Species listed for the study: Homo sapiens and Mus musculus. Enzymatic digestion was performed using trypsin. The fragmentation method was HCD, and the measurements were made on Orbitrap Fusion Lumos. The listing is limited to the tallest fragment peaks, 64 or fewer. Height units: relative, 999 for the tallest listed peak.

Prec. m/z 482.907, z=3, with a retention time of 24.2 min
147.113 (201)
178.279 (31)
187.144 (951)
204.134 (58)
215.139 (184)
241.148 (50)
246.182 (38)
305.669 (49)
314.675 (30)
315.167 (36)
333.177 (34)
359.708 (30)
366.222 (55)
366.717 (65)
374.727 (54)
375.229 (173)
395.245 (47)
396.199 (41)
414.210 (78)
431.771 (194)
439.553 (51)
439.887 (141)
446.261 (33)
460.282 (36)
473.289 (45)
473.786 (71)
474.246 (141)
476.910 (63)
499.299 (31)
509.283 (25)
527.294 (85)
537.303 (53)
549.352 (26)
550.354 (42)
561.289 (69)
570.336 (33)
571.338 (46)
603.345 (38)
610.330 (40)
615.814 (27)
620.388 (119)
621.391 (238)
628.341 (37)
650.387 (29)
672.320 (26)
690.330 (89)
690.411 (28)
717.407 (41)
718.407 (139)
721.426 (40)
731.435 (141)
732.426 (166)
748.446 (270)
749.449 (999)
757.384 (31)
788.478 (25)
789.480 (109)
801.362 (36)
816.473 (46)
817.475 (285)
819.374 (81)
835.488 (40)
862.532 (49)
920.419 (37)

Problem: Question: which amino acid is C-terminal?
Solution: Lysine [K].

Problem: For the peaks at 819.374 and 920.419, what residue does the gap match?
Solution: Gap: 101.045 | Match: threonine (T) | Residue mass: 101.048

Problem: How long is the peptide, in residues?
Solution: 12 residues.

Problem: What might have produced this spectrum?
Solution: ERQITEEDLEGK [very strong, 99%]

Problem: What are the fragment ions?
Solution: y1 147.11 | y6 690.33 | b4 527.29 | y7 819.37 | b3 414.21 | y5 561.29 | y2 204.13 | b5-H2O++ 305.67 | b3-H2O 396.20 | b5-H2O 610.33 | b5 628.34 | y8 920.42 | y3-H2O 315.17 | y7-H2O 801.36 | y3 333.18 | y4 446.26 | a4 499.30 | b6 757.38 | b5++ 314.68 | y6-H2O 672.32 | b4-H2O 509.28

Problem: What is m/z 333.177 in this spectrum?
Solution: At m/z 333.177 the ion is y3, which denotes the last 3 residues (EGK), charge 1+.